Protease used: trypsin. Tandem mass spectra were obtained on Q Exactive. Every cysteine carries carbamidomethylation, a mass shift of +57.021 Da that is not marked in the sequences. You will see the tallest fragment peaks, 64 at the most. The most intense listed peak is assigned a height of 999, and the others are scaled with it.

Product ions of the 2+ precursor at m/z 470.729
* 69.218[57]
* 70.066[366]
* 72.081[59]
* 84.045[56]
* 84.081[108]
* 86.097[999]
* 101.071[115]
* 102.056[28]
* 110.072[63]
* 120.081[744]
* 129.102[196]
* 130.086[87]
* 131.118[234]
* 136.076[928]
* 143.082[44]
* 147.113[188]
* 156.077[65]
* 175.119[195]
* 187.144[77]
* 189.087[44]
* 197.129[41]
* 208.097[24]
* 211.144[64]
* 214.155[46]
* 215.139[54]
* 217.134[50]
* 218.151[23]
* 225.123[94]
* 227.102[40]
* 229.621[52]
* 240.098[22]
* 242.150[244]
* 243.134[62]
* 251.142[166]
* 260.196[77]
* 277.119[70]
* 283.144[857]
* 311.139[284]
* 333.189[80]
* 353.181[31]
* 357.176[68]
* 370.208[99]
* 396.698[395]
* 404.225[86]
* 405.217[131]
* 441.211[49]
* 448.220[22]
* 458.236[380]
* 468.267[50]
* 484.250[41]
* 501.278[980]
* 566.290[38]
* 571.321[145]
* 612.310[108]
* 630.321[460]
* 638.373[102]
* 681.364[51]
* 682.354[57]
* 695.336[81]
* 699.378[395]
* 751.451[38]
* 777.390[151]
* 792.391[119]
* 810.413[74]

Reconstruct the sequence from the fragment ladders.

The precursor sits at m/z 470.729 with charge 2+, so the neutral mass is 939.443 Da.

y series, C-terminal end first, starting from the mass of water plus a proton (19.018):
y1 175.119: +156.101 = R
y3 333.189: +158.070 = perhaps A + S, or G + T (order unknown)
y4 404.225: +71.036 = A
y5 501.278: +97.053 = P
y6 630.321: +129.043 = E
y7 777.390: +147.069 = F
From the final y ion to the whole peptide (MH+): 163.06 = Y

So far the sequence reads YFEPA{158.070}R, with masses in place of the unread parts.

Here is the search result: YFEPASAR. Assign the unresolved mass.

158.070 = SA (calculated 158.069)
The peptide's calculated mass is 939.445 Da.

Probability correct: 99%
Interpreted peaks: y(1) +R 175.119, y(3) +SA 333.189, y(4) +A 404.225, y(5) +P 501.278, y(5)^2 251.142, y(6) +E 630.321, y(7) +F 777.390, b(2) +YF 311.139, y(5)-NH3 484.250, y(6)-H2O 612.310, a(2) 283.144, internal EP 227.102, internal FE 277.119, imm(P) 70.066, imm(E-H2O) 84.045, imm(E) 102.056, imm(F) 120.081, imm(Y) 136.076
Looks chimeric with: LQQLPGER, 2+, precursor 470.76. Ions: b(2) 242.150, b(3) 370.208, y(4) 458.236, y(5) 571.321, y(6) 699.378